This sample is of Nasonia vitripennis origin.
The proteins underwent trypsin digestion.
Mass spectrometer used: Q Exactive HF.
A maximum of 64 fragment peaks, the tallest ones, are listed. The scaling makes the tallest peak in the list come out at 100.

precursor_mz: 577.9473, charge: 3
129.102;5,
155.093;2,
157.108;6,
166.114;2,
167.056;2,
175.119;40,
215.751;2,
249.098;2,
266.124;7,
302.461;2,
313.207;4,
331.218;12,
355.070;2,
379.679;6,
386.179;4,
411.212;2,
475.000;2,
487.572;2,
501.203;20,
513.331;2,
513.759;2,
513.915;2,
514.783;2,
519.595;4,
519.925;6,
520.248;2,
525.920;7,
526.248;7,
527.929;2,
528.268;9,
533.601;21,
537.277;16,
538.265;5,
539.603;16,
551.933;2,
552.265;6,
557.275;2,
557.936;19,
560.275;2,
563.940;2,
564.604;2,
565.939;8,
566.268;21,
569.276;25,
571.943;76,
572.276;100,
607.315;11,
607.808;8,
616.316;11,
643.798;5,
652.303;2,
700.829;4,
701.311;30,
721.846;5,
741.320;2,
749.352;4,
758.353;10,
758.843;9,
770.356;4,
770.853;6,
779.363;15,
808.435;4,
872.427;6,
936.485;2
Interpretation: DGGRDTRPGPYNDRR
ID confidence: fairly high, 90%
Mods: none
Formula: C69H110N28O25
Matched intensity: 62%
Bond coverage: 7 of 14
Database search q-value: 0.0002
Precursor neutral mass: 1730.820 Da
Residues whose order the peaks leave open: G2-R4, T6-R7, P8-N12
Identified fragments: y1-H2O (157.108), y2 2+ (166.114), y1 (175.119), y2-H2O (313.207), y2 (331.218), b7 2+ (379.679), b4 (386.179), b5 (501.203), y14 3+ (539.603), y9-NH3 2+ (557.275), prec-H2O 3+ (571.943), prec-NH3 3+ (572.276), y10-H2O 2+ (607.315), y10-NH3 2+ (607.808), y10 2+ (616.316), b12 2+ (643.798), b13 2+ (701.311), b7-NH3 (741.320), b7 (758.353), b14-H2O 2+ (770.356), b14-NH3 2+ (770.853), b14 2+ (779.363)